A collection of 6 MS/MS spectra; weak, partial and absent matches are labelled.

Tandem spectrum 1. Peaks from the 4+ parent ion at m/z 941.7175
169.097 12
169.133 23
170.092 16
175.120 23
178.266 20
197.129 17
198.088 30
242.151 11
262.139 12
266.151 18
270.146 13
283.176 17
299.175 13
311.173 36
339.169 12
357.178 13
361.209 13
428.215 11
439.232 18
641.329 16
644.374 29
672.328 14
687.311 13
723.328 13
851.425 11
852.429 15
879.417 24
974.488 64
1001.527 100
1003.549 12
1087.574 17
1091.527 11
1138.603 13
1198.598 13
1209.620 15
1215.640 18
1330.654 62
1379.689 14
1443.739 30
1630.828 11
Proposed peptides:
1. QSSGLYSLSSVVSVTSSSQPVTC(+57.02)NVAHPATNTK(+27.99)VDK | 0.35
Peak assignments:
b2-H2O	198.088
y2	262.139
PAT internal	270.146
y3	361.209
PATNTK(+27.99) internal	641.329
b7	723.328
y9	1001.527
y20++	1091.527
y10	1138.603
y11	1209.620

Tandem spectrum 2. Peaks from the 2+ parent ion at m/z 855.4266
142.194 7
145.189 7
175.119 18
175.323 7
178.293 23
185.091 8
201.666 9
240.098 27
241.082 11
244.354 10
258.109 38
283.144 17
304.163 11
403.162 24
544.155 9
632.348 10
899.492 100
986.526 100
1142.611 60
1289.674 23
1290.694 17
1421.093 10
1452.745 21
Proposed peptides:
1. EQYFK(+27.99)SPAVTLNER | 0.90
Modifications: formylation on K5; Cleavages seen: 8 of 13
Peak assignments:
y1	175.119
SP internal	185.091
b2-H2O	240.098
b2-NH3	241.082
b2	258.109
y2	304.163
b3-H2O	403.162
y5	632.348
y8	899.492
y9	986.526
y10	1142.611
y11	1289.674
y12	1452.745

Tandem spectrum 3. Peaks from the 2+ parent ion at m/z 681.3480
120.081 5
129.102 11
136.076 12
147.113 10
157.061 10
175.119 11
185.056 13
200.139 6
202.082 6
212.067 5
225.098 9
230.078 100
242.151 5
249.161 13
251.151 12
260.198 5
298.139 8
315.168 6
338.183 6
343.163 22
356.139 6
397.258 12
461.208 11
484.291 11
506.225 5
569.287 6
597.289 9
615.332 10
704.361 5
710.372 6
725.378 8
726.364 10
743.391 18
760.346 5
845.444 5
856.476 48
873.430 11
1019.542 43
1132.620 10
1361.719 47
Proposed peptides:
1. N(+0.98)NLYLQMSHLK | 0.50
2. NN(+0.98)LYLQMSHLK | 0.50
Peak assignments, taking the likeliest candidate:
y1-H2O	129.102
immonium Y	136.076
y1	147.113
a2	202.082
b2-H2O	212.067
SH internal	225.098
b2	230.078
LQ internal	242.151
HL internal	251.151
y2	260.198
a3	315.168
SHL internal	338.183
b3	343.163
MSH internal	356.139
y3	397.258
y4	484.291
b4	506.225
y5	615.332
y6-H2O	725.378
y6-NH3	726.364
y6	743.391
y7	856.476
y8	1019.542
y9	1132.620

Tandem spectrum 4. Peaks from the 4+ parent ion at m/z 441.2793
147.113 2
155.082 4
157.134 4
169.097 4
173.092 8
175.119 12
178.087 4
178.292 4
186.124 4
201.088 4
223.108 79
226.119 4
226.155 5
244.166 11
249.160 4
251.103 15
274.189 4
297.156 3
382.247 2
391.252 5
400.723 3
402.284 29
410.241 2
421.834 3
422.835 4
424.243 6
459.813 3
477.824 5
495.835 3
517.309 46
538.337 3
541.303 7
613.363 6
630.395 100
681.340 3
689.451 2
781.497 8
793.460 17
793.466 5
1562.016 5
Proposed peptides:
1. AEAIK(+57.02)ALVKPQAIKPK | 0.20
2. AEAIKALVK(+57.02)PQAIKPK | 0.20
Peak assignments, taking the likeliest candidate:
y1	147.113
a2	173.092
b2	201.088
y2-H2O	226.155
y2	244.166
y7++	391.252
y12++	689.451
y7	781.497
y14	1562.016

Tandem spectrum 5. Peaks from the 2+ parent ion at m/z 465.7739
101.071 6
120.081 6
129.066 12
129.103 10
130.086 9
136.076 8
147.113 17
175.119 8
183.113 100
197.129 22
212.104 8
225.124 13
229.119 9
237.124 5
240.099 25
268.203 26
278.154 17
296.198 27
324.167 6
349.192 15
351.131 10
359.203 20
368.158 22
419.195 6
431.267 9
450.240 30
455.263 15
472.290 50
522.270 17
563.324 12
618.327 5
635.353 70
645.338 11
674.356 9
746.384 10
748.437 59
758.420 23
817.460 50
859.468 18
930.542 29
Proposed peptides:
1. S(-18.01)LIPSYIR | 0.90
Modifications: dehydration on S1; Cleavages seen: 4 of 7
Peak assignments:
immonium Y	136.076
y1	175.119
b2	183.113
a3	268.203
b3	296.198
y7++	431.267
y5-NH3	618.327
y5	635.353
y6	748.437
parent	930.542

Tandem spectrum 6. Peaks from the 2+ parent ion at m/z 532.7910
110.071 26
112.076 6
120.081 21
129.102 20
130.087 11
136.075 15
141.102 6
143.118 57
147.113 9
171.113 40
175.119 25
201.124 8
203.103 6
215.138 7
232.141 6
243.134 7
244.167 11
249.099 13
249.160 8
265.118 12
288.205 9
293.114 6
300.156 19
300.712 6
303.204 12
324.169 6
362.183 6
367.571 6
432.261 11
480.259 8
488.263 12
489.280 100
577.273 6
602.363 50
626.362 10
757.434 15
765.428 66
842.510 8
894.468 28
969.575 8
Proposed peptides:
1. LEGYISNLR | 0.99
Modifications: none; Cleavages seen: 6 of 8
Peak assignments:
immonium Y	136.075
y1	175.119
IS internal	201.124
a2	215.138
b2	243.134
y2	288.205
b3	300.156
y4	489.280
y5	602.363
y6	765.428

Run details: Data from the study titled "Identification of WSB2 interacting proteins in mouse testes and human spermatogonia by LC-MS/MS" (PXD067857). Species listed for the study: Homo sapiens and Mus musculus. Sample details: material: testis lysate; treatment: control IgG pull-down. Protein cleavage by trypsin. Instrument used: Orbitrap Fusion Lumos. Fragment m/z values are singly charged equivalents where a charge could be assigned, and as recorded otherwise.